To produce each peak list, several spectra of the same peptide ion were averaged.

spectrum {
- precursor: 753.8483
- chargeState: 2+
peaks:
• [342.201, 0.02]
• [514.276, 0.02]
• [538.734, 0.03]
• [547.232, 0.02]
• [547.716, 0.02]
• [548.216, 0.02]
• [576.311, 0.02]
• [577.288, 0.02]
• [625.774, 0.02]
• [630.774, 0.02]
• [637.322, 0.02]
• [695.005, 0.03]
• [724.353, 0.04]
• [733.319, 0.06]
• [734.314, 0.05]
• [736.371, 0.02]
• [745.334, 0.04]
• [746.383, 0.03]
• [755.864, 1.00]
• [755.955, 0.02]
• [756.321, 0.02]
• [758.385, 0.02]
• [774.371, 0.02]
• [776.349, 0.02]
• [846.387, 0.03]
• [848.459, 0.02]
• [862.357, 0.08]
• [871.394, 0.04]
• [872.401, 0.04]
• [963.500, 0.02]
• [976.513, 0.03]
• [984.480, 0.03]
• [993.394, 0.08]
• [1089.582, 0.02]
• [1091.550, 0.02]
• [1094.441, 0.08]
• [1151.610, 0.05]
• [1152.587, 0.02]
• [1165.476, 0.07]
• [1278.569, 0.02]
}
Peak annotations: y5 (547.23); y6 +W (733.32); y7 +E (862.36); y8 +M (993.39); y9 +T (1094.44); y9(2+) (547.72); y10 +A (1165.48); y11 +L (1278.57); b3 +LDL (342.20); b5 +AT (514.28); b7 +ME (774.37); y9-H2O(2+) (538.73); y11-H2O(2+) (630.77); b7-H2O (756.32); precursor-NH3(2+) (745.33); int TMEW (548.22); y6 isotope (734.31)
What it could be:
  LDLATMEWDEAGR [0.99]
Formula: C64H99N17O23S; Share of listed intensity explained: 29%

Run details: The sample was obtained from Zea mays. MS/MS fragmentation: CID.